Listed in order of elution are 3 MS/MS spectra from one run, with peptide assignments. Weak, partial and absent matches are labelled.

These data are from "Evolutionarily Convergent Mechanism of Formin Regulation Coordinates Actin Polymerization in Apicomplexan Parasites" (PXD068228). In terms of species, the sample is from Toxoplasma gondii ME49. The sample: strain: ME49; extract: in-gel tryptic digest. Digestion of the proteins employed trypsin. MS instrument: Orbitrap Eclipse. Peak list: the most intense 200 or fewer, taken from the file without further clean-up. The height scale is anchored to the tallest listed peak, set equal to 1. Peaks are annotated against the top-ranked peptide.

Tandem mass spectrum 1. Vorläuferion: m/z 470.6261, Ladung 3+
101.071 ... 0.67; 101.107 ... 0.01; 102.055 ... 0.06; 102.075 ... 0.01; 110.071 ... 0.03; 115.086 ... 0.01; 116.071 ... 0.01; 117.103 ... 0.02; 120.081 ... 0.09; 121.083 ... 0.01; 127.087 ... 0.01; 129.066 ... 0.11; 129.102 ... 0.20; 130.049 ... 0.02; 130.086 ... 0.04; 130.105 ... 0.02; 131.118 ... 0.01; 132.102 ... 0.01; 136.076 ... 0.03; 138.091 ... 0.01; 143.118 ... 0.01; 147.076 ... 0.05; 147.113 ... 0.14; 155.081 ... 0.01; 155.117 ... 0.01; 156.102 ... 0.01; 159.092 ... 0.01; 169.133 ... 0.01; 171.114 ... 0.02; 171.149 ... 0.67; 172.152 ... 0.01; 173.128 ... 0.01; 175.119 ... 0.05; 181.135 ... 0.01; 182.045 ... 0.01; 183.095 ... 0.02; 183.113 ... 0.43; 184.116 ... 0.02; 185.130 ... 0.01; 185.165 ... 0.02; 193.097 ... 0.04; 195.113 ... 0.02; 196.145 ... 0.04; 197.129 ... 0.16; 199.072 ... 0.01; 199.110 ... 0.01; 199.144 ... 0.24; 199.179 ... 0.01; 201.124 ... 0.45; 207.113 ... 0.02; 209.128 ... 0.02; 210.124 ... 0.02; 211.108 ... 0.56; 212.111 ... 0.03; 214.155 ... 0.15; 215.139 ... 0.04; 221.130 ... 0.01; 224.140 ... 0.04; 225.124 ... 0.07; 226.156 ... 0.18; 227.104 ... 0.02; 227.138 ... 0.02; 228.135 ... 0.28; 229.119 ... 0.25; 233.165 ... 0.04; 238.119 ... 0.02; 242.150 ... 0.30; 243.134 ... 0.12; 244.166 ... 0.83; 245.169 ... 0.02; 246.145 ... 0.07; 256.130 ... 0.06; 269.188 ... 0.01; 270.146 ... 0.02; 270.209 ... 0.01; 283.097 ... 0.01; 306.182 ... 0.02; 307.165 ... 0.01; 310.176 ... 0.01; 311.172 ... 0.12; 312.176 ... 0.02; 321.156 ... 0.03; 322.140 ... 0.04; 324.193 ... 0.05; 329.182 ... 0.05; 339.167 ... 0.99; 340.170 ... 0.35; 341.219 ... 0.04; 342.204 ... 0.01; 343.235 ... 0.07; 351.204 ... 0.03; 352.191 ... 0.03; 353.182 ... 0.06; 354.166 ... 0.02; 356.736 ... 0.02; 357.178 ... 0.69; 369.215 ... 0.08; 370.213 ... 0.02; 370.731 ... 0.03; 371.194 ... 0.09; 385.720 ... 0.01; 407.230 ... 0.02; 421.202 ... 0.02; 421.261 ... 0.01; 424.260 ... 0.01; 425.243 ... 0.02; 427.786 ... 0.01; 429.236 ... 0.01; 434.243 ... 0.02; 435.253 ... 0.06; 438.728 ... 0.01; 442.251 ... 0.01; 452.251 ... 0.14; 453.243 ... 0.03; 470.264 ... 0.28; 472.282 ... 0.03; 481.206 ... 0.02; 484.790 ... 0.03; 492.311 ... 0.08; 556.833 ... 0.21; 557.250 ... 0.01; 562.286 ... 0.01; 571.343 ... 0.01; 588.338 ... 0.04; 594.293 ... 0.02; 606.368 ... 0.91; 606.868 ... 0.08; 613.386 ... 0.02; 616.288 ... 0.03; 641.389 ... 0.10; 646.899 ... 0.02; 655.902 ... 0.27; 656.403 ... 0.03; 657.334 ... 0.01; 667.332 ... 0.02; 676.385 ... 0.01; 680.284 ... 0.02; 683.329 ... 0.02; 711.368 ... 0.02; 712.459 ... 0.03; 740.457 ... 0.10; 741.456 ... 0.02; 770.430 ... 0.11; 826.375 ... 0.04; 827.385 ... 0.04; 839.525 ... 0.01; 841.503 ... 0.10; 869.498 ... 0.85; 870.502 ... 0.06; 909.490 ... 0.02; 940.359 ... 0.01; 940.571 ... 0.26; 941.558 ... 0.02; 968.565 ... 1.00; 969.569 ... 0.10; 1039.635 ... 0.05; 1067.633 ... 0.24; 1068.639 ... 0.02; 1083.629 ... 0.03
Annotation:
m/z 147.11: y1 +K
m/z 244.17: y2 +P
m/z 343.24: y3 +V
m/z 472.28: y4 +E
m/z 571.34: y5 +V
m/z 427.79: y7(2+) +K(me3)I
m/z 492.31: y8(2+) +E
m/z 556.83: y9(2+) +E
m/z 606.37: y10(2+) +V
m/z 655.90: y11(2+) +V
m/z 199.14: b2 +VV
m/z 839.53: b7
m/z 1067.63: b9 +VE
m/z 129.10: y1-H2O
m/z 130.09: y1-NH3
m/z 226.16: y2-H2O
m/z 227.14: y2-NH3
m/z 646.90: y11-H2O(2+)
m/z 181.14: b2-H2O
m/z 171.15: a2
m/z 1039.64: a9
m/z 324.19: int(IVE-H2O)
m/z 342.20: int(IVE)
m/z 425.24: int(VEVP)
m/z 429.24: int(EEK(me3))
m/z 101.11: immonium K
m/z 102.06: immonium E
m/z 130.11: y1-H2O M+1
m/z 172.15: a2 M+1
m/z 245.17: y2 M+1
m/z 606.87: y10(2+) M+1
m/z 656.40: y11(2+) M+1
m/z 1068.64: b9 M+1
Top candidate: VVVEEK(me3)IVEVPK
Posterior probability: 0.75

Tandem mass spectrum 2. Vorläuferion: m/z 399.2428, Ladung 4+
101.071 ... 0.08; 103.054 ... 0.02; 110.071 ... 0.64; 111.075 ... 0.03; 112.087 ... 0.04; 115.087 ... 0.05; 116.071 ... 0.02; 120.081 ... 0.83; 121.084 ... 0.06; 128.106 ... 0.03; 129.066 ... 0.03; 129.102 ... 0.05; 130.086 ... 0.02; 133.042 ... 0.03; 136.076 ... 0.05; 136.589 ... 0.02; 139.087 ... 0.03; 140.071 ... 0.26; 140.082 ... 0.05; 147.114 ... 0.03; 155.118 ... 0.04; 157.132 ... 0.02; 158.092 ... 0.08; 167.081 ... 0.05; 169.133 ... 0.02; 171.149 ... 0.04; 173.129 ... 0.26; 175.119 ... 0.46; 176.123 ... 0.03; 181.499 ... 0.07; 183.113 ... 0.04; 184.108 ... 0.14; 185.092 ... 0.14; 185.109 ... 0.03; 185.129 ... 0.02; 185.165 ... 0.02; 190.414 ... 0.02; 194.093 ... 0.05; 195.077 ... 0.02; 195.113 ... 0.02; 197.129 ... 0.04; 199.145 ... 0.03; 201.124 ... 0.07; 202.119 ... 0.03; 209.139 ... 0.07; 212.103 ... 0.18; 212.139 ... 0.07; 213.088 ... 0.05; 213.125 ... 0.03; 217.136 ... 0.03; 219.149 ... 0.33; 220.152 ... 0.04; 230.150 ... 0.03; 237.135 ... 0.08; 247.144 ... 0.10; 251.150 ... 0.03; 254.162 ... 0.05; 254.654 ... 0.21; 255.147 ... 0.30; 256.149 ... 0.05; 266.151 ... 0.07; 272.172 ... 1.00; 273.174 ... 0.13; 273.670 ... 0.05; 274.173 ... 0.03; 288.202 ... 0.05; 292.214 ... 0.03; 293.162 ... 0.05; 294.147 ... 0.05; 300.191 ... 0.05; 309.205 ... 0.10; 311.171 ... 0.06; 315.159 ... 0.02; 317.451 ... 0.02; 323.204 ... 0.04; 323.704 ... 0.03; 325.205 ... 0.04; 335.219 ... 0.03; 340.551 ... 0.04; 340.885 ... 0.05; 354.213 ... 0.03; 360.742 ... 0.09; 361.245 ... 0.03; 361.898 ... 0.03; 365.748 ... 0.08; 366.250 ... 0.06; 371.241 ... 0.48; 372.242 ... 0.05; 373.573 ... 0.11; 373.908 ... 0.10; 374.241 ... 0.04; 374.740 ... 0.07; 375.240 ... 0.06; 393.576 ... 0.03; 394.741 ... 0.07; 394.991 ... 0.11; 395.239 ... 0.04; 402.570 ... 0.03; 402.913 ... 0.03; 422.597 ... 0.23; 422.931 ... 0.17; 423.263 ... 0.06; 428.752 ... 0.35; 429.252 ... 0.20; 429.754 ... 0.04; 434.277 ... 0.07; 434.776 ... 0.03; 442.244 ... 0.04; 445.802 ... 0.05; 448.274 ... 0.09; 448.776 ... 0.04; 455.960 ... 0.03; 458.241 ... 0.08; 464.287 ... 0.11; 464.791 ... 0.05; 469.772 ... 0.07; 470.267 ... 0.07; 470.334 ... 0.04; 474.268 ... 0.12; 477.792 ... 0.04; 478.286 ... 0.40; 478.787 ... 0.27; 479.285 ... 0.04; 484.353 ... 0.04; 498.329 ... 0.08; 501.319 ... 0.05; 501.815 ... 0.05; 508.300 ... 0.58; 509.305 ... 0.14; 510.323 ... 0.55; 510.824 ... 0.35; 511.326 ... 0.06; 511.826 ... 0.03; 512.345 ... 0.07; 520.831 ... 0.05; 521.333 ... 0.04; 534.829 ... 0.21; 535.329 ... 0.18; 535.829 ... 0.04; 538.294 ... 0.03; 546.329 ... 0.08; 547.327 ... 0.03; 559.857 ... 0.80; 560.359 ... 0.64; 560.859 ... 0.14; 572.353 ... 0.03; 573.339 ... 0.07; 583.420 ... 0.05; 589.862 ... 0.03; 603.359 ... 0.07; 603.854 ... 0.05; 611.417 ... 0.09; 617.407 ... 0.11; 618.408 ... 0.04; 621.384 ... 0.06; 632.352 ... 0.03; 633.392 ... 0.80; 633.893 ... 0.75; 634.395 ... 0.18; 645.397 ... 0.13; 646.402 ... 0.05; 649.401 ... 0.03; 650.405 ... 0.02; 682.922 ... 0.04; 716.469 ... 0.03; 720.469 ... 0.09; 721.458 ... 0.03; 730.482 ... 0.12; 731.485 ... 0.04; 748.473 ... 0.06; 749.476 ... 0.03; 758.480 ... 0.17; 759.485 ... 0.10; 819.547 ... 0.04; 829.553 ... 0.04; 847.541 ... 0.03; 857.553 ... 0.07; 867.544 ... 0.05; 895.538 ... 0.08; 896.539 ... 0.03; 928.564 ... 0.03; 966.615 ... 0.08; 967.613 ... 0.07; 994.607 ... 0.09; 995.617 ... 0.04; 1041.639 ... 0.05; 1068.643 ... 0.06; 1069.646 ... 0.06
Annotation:
m/z 175.12: y1 +R
m/z 272.17: y2 +P
m/z 136.59: y2(2+)
m/z 371.24: y3 +V
m/z 508.30: y4 +H
m/z 254.65: y4(2+)
m/z 621.38: y5 +I
m/z 445.80: y7(2+) +K(me3)V
m/z 510.32: y8(2+) +E
m/z 340.55: y8(3+)
m/z 559.86: y9(2+) +V
m/z 373.57: y9(3+)
m/z 633.39: y10(2+) +F
m/z 422.60: y10(3+)
m/z 682.92: y11(2+) +V
m/z 158.09: y1-NH3
m/z 254.16: y2-H2O
m/z 255.15: y2-NH3
m/z 354.21: y3-NH3
m/z 501.32: y8-H2O(2+)
m/z 212.10: b2-H2O
m/z 213.09: b2-NH3
m/z 311.17: b3-H2O
m/z 458.24: b4-H2O
m/z 428.75: b7-H2O(2+)
m/z 478.29: b8-H2O(2+)
m/z 1068.64: b9-H2O
m/z 534.83: b9-H2O(2+)
m/z 603.36: b10-H2O(2+)
m/z 101.07: a1
m/z 202.12: a2
m/z 394.74: parent-H2O(4+)
m/z 394.99: parent-NH3(4+)
m/z 169.13: int(VP-CO)
m/z 173.13: int(TV-CO)
m/z 183.11: int(TV-H2O)
m/z 197.13: int(VP)
m/z 201.12: int(TV)
m/z 209.14: int(HV-CO)
m/z 219.15: int(VF-CO)
m/z 237.14: int(HV)
m/z 247.14: int(VF)
m/z 251.15: int(IH)
m/z 300.19: int(EK(me3))
m/z 498.33: int(VEK(me3)V)
m/z 512.35: int(EK(me3)VI)
m/z 546.33: int(FVEK(me3))
m/z 110.07: immonium H
m/z 112.09: immonium R-NH3
m/z 120.08: immonium F
m/z 111.08: immonium H M+1
m/z 121.08: immonium F M+1
m/z 176.12: y1 M+1
m/z 220.15: int(VF-CO) M+1
m/z 256.15: y2-NH3 M+1
m/z 273.17: y2 M+1
m/z 372.24: y3 M+1
m/z 373.91: y9(3+) M+1
m/z 374.24: y9(3+) M+2
m/z 395.24: parent-NH3(4+) M+1
m/z 422.93: y10(3+) M+1
m/z 423.26: y10(3+) M+2
m/z 429.25: b7-H2O(2+) M+1
m/z 429.75: b7-H2O(2+) M+2
m/z 478.79: b8-H2O(2+) M+1
m/z 479.29: b8-H2O(2+) M+2
m/z 509.31: y4 M+1
m/z 510.82: y8(2+) M+1
m/z 511.33: y8(2+) M+2
m/z 511.83: y8(2+) M+3
m/z 535.33: b9-H2O(2+) M+1
m/z 535.83: b9-H2O(2+) M+2
m/z 560.36: y9(2+) M+1
m/z 560.86: y9(2+) M+2
m/z 603.85: b10-H2O(2+) M+1
m/z 633.89: y10(2+) M+1
m/z 634.40: y10(2+) M+2
m/z 1069.65: b9-H2O M+1
Top candidate: QTVFVEK(me3)VIHVPR
Posterior probability: 0.85
Explained intensity: 72%
Order not fixed by the main ion series: Q1-T2, K7-V8

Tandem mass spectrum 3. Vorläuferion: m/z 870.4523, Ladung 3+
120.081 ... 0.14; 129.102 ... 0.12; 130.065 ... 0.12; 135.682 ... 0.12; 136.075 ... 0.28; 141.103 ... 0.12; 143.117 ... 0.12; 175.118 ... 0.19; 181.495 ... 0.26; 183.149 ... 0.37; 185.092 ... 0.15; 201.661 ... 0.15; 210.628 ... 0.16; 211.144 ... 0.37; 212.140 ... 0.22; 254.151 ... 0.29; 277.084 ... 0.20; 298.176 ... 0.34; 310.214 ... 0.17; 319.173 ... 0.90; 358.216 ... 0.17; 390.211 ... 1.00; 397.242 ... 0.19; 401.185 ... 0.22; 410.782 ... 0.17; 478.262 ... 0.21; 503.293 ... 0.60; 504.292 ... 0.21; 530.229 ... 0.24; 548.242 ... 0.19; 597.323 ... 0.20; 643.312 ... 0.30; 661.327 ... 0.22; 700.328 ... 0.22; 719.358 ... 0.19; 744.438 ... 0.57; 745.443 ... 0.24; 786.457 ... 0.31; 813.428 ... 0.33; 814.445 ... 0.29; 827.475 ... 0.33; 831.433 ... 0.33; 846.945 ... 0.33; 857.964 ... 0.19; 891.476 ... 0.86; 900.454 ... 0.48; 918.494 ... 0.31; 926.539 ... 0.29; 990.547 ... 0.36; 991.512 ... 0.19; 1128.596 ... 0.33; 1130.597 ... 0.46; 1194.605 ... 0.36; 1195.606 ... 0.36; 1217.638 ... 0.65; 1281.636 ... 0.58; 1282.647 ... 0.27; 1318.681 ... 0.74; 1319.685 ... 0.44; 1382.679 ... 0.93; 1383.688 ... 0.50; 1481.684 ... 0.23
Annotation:
m/z 175.12: y1 +R
m/z 319.17: y3 +GS
m/z 390.21: y4 +A
m/z 503.29: y5 +L
m/z 744.44: y7 +QL
m/z 1194.61: y11
m/z 1281.64: y12 +S
m/z 1382.68: y13 +T
m/z 548.24: b5
m/z 661.33: b6 +L
m/z 831.43: b8 +GI
m/z 1128.60: b11 +SPI
m/z 1217.64: y23-NH3(2+)
m/z 254.15: b3-H2O
m/z 401.19: b4-H2O
m/z 530.23: b5-H2O
m/z 597.32: b6-CH4SO
m/z 643.31: b6-H2O
m/z 700.33: b7-H2O
m/z 813.43: b8-H2O
m/z 900.45: b9-H2O
m/z 183.15: int(PI-CO)
m/z 185.09: int(SP)
m/z 211.14: int(PI)
m/z 277.08: int(M(ox)E)
m/z 298.18: int(ISP)
m/z 310.21: int(PIV)
m/z 504.29: y5 M+1
m/z 745.44: y7 M+1
m/z 1195.61: y11 M+1
m/z 1282.65: y12 M+1
m/z 1383.69: y13 M+1
Top candidate: GTLM(ox)ELGISPIVTSGMVM(diox)QLLAGSR
Posterior probability: 0.60
Other possibilities: GTLM(ox)ELGISPIVTSGM(diox)VMQLLAGSR (confidence 0.25)
The fragments leave the site open.